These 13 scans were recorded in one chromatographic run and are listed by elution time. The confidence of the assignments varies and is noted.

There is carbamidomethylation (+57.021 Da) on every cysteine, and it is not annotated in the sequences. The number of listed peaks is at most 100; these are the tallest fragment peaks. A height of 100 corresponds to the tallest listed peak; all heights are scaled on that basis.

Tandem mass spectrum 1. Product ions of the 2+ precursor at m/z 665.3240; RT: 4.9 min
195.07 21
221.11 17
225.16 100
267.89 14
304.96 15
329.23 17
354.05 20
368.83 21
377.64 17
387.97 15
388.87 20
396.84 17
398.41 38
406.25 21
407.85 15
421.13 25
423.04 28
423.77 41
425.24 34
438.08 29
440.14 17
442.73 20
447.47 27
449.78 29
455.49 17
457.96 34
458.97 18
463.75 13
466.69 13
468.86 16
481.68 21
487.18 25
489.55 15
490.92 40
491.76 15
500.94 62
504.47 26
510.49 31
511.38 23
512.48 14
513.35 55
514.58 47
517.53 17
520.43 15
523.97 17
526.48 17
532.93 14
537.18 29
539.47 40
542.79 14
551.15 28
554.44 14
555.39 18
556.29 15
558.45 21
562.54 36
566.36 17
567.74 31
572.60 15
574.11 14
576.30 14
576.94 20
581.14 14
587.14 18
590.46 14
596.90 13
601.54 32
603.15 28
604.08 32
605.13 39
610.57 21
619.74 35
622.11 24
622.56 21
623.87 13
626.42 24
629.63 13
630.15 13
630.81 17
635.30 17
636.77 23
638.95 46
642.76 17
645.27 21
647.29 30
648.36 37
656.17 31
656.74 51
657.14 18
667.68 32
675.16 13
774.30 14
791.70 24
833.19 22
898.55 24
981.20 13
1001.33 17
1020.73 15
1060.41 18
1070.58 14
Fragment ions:
ion	m/z
b(2)	225.16
y(4)	406.25
b(5)	539.47
p-H2O++	656.74
y(7)	791.70
Best match: SHSQVQEQTGTK, probability 25%

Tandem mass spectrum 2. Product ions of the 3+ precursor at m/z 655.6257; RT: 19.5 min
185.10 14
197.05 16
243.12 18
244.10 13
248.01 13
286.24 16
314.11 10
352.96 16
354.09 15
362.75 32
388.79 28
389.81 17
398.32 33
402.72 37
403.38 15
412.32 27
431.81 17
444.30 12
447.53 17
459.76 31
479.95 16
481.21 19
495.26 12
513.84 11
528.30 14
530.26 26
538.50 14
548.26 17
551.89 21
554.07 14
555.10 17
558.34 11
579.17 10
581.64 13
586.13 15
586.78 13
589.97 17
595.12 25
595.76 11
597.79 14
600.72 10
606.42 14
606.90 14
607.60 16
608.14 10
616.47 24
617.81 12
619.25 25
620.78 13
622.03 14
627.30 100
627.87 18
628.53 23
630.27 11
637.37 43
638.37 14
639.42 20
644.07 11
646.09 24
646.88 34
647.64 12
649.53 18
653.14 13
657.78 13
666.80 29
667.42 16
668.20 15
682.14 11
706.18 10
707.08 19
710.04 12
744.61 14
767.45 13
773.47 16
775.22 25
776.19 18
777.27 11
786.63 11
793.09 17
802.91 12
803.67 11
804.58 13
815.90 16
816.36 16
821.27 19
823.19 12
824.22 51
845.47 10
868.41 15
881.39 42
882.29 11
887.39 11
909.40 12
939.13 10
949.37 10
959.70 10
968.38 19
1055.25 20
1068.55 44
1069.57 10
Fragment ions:
ion	m/z
b(7)++	362.75
b(4) or b(8)++	412.32
b(5)-H2O	495.26
y(11)++	528.30
y(5)	579.17
b(6)	627.30
y(7)	767.45
y(8)	824.22
y(9)	881.39
y(9) iso1	882.29
y(10)	968.38
y(11)	1055.25
Best match: RSPATNPVSSSGGGMSDDDK, probability 99%

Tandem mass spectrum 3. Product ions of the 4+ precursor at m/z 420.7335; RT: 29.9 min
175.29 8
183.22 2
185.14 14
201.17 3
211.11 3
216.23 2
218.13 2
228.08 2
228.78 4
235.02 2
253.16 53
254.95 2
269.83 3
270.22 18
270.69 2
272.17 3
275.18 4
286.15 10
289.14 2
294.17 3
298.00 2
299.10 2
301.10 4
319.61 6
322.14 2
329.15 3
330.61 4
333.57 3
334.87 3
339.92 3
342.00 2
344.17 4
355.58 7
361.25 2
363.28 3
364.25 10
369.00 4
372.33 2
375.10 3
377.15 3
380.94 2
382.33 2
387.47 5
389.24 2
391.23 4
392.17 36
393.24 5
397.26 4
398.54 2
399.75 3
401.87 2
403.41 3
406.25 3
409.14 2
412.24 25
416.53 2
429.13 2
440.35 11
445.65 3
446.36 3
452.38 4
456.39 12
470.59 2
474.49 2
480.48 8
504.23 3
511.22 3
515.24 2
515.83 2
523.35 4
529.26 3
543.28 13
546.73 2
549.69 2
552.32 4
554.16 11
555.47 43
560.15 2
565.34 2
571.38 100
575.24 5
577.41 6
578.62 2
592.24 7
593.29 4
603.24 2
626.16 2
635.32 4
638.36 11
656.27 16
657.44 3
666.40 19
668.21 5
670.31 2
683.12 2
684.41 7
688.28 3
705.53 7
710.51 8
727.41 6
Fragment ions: none made
Best match: unassigned

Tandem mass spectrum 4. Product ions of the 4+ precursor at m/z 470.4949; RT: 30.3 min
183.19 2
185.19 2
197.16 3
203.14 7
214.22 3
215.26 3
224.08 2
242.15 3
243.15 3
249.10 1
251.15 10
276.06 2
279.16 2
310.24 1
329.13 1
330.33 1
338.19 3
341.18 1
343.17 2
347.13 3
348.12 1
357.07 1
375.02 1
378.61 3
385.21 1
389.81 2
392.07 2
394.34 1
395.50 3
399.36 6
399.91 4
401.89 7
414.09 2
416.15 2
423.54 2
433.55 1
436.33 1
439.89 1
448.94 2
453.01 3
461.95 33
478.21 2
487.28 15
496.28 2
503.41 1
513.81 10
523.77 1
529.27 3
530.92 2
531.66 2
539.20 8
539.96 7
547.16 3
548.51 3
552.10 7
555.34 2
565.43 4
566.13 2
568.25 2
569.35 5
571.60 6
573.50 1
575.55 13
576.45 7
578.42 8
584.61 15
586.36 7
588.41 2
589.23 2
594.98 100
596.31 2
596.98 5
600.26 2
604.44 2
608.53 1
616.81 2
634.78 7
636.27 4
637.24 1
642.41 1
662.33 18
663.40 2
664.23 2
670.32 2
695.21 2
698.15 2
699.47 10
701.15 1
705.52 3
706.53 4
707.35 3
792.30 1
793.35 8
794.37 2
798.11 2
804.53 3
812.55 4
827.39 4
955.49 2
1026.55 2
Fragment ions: none made
Best match: unassigned

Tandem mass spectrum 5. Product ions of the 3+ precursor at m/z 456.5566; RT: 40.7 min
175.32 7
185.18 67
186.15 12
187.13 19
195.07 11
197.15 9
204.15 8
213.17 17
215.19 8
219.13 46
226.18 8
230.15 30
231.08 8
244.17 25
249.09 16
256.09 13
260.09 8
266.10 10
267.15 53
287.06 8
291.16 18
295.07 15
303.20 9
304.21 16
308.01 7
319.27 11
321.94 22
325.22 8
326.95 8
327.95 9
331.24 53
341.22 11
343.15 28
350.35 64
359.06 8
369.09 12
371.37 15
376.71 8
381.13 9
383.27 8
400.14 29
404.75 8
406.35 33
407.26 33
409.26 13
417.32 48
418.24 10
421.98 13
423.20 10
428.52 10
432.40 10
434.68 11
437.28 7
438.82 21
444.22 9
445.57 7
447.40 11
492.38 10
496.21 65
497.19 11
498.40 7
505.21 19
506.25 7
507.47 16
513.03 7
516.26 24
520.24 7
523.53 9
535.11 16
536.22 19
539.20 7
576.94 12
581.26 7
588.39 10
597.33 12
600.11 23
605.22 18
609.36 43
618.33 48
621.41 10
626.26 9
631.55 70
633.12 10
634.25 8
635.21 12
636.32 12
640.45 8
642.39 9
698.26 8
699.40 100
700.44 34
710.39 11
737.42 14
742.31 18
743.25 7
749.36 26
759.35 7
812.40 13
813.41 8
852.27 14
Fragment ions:
ion	m/z
y(1)	175.32
b(2)	266.10
y(2)	304.21
b(3)	381.13
y(3)	417.32
y(3) iso1	418.24
b(4)	496.21
b(4) iso1	497.19
b(10)++	597.33
b(5)	609.36
y(5)	631.55
b(6)	737.42
y(6)	759.35
Best match: HQDDLQDVIER, probability 99%

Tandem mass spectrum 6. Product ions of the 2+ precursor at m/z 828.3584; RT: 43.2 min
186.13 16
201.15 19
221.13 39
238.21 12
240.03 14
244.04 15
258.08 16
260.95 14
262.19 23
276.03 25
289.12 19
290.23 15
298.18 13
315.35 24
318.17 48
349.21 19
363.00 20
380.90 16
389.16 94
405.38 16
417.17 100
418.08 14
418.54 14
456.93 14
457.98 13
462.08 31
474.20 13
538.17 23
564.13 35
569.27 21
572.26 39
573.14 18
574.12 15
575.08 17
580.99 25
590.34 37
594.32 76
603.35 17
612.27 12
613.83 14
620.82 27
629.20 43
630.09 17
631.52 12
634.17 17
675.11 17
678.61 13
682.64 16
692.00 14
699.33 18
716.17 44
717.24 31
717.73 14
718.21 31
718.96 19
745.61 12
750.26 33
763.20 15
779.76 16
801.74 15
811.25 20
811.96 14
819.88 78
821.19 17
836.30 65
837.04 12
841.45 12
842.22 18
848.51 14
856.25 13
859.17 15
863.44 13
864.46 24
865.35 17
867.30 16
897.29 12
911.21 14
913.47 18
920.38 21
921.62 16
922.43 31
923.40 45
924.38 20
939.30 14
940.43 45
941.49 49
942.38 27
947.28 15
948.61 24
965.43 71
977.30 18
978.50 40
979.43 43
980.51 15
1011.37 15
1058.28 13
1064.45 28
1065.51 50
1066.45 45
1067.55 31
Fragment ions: none made
Best match: unassigned

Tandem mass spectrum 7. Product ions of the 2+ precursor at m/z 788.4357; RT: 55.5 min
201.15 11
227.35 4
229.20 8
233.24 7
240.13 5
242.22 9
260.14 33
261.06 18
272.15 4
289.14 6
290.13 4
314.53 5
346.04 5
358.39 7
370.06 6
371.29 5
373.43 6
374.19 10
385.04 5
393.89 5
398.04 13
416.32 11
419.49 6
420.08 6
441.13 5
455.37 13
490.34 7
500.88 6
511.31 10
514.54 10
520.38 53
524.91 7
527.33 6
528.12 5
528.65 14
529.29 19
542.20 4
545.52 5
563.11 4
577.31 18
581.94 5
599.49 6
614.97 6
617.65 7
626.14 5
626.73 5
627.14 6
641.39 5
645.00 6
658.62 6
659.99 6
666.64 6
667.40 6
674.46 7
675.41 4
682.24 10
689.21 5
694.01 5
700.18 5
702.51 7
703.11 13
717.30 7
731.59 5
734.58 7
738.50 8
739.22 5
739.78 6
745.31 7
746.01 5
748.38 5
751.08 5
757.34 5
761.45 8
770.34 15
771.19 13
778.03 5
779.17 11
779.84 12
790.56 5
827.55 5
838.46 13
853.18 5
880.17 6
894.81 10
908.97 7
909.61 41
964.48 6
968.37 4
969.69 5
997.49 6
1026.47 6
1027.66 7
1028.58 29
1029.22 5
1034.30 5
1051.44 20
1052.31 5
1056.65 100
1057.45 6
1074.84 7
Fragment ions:
ion	m/z
y(2)-H2O	242.22
y(2)	260.14
b(3)	358.39
b(4)	455.37
y(4)	520.38
b(6)	682.24
y(6)	738.50
p-H2O++	779.84
b(8)	838.46
y(8)	894.81
b(9)	909.61
b(10)	1056.65
b(10) iso1	1057.45
Best match: RSNPQVGVAFPYIK, probability 99%

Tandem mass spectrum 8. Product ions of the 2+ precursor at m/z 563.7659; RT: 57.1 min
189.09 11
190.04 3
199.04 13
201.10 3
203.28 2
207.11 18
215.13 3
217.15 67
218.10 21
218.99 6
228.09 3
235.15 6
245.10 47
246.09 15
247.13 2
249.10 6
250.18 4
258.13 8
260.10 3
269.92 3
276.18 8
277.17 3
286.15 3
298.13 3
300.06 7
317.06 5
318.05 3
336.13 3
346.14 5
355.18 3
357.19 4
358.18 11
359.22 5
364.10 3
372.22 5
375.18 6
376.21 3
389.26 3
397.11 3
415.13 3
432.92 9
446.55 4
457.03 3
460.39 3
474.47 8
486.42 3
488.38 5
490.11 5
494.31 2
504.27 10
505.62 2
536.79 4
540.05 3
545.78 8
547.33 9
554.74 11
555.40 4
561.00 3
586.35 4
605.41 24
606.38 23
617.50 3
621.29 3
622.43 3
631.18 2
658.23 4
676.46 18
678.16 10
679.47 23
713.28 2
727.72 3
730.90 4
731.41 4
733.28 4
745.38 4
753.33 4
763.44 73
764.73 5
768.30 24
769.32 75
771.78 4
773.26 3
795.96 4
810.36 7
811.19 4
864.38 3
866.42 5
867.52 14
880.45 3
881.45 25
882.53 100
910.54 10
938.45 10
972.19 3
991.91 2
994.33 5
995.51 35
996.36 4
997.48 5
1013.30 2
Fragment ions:
ion	m/z
a(2)	189.09
b(2)-H2O	199.04
b(2)	217.15
y(2)	276.18
a(3)	336.13
b(3)-H2O	346.14
y(3)	389.26
y(4)	460.39
y(5)	547.33
p-H2O++	554.74
y(6)	676.46
y(7)	763.44
y(8)	910.54
y(9)	997.48
Best match: [Acetyl]-SSFSESALEK, probability 95%

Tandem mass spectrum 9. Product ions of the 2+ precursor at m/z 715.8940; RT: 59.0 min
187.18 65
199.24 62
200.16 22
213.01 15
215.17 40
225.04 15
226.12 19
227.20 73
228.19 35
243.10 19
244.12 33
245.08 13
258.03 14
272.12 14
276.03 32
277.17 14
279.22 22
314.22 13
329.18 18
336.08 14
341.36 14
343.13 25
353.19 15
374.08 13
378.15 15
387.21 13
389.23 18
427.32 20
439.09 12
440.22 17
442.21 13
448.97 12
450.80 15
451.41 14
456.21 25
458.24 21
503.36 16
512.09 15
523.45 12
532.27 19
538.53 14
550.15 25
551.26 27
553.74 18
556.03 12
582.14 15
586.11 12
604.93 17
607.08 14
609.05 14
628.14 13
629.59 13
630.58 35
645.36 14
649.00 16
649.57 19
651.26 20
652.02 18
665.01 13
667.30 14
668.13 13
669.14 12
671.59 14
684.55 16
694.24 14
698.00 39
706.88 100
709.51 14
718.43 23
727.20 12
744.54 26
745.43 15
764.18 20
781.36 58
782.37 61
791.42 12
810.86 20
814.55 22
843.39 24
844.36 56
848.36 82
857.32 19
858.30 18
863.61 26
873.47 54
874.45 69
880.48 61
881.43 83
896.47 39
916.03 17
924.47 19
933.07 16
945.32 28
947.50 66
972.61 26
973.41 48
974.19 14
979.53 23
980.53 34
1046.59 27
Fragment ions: none made
Best match: no confident match

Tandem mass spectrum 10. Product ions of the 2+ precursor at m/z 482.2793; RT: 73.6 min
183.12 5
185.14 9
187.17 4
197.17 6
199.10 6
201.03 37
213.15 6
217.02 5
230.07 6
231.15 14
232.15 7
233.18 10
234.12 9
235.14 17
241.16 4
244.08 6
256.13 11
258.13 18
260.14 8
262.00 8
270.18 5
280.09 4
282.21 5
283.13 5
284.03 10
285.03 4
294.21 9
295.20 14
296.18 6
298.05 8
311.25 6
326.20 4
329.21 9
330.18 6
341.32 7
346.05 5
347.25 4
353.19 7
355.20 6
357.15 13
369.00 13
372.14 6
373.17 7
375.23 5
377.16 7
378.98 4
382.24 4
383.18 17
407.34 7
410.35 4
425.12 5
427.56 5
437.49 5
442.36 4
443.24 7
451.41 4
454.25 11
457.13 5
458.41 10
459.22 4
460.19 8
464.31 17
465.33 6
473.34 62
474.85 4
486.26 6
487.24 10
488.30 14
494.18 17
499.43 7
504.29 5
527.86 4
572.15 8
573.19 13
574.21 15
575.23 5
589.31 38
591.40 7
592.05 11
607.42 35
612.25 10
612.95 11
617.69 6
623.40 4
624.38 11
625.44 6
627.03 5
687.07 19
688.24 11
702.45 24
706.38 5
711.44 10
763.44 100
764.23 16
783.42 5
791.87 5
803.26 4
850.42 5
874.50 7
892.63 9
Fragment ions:
ion	m/z
b(2)-H2O	183.12
b(2)	201.03
a(3)	230.07
b(3)	258.13
y(2)	260.14
a(4)	329.21
b(4)	357.15
y(3)	407.34
p-H2O++	473.34
y(4)	494.18
y(5)	607.42
y(6)	706.38
y(7)	763.44
y(8)-H2O	874.50
y(8)	892.63
Best match: AEGVLSFLK, probability 99%

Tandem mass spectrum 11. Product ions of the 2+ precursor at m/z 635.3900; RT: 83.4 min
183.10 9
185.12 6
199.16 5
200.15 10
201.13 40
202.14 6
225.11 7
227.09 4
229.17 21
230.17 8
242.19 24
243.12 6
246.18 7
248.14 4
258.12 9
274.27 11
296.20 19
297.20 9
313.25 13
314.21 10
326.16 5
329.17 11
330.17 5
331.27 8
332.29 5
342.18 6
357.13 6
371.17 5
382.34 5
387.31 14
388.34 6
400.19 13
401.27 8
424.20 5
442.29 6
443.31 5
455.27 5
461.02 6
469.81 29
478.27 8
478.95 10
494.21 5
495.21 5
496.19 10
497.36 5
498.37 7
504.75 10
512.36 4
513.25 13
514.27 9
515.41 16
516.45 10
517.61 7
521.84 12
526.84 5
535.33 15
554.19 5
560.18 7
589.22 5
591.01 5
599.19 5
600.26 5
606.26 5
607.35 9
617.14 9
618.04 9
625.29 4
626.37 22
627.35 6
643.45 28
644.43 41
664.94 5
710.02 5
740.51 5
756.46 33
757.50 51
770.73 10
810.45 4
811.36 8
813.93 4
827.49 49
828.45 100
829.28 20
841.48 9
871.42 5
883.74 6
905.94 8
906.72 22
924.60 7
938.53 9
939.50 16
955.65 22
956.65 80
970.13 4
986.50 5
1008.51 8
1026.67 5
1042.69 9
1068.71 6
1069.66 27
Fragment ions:
ion	m/z
b(2)-H2O	183.10
b(2)	201.13
y(2)	274.27
b(3)-H2O	296.20
b(3)	314.21
y(3)	387.31
b(4)-H2O	424.20
b(4)	442.29
y(8)++	478.27
b(5)-NH3	496.19
b(5)	513.25
y(4)	515.41
y(5)	643.45
y(6)	756.46
y(7)-NH3	810.45
y(7)	827.49
y(8)-NH3	938.53
y(8)	955.65
y(9)	1068.71
Best match: ISLQAIQQLVR at M+1, probability 90%

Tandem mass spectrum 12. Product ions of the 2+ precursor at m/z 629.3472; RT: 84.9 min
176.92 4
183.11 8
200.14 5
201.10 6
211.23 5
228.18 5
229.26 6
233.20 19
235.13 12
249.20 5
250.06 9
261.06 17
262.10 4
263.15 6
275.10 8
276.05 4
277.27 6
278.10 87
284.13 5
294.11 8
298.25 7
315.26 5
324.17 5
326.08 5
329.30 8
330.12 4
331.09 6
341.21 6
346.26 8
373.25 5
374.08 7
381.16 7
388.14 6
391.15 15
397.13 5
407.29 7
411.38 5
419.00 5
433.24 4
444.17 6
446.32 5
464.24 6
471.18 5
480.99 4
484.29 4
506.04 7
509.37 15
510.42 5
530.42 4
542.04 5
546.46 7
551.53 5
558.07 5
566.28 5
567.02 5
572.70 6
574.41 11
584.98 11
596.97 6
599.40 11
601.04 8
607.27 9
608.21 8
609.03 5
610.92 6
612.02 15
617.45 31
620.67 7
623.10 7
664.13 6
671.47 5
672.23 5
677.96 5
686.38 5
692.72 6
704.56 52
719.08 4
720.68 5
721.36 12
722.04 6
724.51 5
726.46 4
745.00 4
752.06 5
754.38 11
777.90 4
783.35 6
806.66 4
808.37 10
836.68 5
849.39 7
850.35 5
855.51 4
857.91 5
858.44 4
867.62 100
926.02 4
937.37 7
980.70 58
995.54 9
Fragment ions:
ion	m/z
a(2)	250.06
b(2)-NH3	261.06
y(2)-NH3	277.27
b(2)	278.10
y(2)	294.11
b(3)-H2O	373.25
b(3)	391.15
y(3)	407.29
y(5)	617.45
y(6)	704.56
b(6)-NH3	721.36
y(7)	867.62
y(8)	980.70
Best match: YNIYSPLLFK, probability 99%

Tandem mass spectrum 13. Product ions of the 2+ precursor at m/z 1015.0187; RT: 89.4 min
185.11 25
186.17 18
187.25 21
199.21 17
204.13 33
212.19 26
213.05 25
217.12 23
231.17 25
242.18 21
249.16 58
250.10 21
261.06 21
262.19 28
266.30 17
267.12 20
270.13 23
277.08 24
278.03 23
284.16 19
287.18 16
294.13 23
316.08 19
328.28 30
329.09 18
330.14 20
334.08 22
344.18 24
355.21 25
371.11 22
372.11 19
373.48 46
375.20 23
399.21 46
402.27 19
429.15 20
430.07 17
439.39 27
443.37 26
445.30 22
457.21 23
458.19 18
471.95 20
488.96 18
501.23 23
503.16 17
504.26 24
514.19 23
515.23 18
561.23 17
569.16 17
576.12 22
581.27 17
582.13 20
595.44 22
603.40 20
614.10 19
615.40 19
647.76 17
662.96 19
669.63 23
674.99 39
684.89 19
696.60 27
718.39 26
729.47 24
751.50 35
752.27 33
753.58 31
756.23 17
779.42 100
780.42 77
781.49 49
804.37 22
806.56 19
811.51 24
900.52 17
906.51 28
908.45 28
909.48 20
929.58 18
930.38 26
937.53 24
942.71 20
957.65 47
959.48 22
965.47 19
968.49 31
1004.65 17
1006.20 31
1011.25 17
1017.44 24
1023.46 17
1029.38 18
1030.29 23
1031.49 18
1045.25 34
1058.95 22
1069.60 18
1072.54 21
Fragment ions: none made
Best match: no peptide assigned

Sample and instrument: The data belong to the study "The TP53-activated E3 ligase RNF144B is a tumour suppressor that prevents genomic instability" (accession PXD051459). The sample derives from Mus musculus. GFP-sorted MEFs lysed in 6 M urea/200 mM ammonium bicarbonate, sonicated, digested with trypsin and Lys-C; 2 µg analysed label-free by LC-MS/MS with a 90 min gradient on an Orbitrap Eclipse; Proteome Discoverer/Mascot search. Conditions of this sample: material: oncogene-expressing (E1A, HRas G12V) mouse embryonic fibroblasts; genotype: Rnf144b knockdown (shRNA); medium: DMEM with 10% FBS. For digestion, trypsin was used. The mass spectrometer used was Orbitrap Eclipse, with HCD as the fragmentation method. MS2 resolution: low (0.5 m/z tolerance).